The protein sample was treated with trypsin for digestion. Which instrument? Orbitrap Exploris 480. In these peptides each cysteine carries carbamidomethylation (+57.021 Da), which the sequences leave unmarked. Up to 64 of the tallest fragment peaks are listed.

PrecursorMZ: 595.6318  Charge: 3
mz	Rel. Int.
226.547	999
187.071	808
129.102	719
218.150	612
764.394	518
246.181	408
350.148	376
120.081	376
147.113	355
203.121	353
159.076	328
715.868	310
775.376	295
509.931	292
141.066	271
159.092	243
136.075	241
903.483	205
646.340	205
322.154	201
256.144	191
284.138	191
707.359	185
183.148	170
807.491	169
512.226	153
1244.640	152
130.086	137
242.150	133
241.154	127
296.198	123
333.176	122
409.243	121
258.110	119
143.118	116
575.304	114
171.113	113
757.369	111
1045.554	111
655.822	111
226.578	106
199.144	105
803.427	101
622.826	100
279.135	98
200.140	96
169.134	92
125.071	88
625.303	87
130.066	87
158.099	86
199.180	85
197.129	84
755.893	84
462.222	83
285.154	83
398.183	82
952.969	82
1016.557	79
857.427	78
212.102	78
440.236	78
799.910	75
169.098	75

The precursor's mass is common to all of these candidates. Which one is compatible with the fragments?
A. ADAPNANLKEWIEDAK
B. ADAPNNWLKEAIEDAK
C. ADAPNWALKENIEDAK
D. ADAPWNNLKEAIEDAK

Select D (ADAPWNNLKEAIEDAK).

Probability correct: 99%
Marked peaks:
147.113: y1 +K
218.150: y2 +A
333.176: y3 +D
462.222: y4 +E
575.304: y5 +I
646.340: y6 +A
775.376: y7 +E
903.483: y8 +K
1016.557: y9 +L
1244.640: y11 +NN
622.826: y11^2
715.868: y12^2 +W
764.394: y13^2 +P
509.931: y13^3
799.910: y14^2 +A
857.427: y15^2 +D
187.071: b2 +AD
258.110: b3 +A
129.102: y1-18
130.086: y1-17
200.140: y2-18
757.369: y7-18
707.359: y12-17^2
159.076: a2
169.098: internal-AP
256.144: internal-PW-28
284.138: internal-PW
398.183: internal-PWN
512.226: internal-PWNN
159.092: Imm-W